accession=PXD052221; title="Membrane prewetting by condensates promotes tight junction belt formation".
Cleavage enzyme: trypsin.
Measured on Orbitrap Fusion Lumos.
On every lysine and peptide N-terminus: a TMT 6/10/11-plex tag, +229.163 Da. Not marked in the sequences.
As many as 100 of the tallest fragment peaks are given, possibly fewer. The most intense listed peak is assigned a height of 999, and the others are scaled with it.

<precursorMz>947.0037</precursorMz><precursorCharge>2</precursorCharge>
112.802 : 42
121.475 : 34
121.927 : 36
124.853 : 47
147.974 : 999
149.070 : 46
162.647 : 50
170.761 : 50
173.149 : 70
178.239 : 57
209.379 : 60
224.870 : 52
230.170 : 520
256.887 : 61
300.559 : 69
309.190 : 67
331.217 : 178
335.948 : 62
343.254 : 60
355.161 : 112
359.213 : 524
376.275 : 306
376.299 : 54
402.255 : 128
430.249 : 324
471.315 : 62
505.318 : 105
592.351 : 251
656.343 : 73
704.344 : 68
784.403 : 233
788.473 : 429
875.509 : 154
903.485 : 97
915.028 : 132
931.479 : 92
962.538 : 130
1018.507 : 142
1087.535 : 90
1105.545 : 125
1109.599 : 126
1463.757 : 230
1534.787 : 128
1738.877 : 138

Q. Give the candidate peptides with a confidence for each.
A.
- EAPEQFSSPVSEK (prob. 99%)

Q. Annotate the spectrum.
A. 230.170 intact tag; 331.217 a1; 355.161 int. PEQ; 359.213 b1; 376.275 y1; 402.255 a2; 430.249 b2; 505.318 y2; 592.351 y3; 656.343 b4; 784.403 b5; 788.473 y5; 875.509 y6; 931.479 b6; 962.538 y7; 1018.507 b7; 1087.535 b8-H2O; 1105.545 b8; 1109.599 y8; 1463.757 y11; 1534.787 y12

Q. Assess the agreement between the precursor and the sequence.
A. With a calculated m/z of 947.0039, the error comes to -0.2 ppm.

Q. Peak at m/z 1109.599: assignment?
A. m/z 1109.599 is due to y8, that is, the last 8 residues (FSSPVSEK), charge 1+.

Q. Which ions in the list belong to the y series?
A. y1, y2, y3, y5, y6, y7, y8, y11 and y12.

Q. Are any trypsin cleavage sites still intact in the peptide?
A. No site was missed.